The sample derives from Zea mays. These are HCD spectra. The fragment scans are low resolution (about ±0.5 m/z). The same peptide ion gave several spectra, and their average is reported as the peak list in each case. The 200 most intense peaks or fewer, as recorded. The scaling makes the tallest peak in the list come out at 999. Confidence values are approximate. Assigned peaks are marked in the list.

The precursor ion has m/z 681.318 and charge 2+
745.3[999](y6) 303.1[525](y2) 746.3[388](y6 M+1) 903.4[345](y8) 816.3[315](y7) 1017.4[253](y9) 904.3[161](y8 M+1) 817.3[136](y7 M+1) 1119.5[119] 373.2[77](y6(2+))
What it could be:
1) SGVTNSAPTEDQR (0.90)
Modifications: none | Elemental formula: C53H88N18O24 | Calculated monoisotopic mass: 1360.6219 Da | Intensity explained: 96% | Order not shown by the fragments: S1-T4, P8-D11, Q12-R13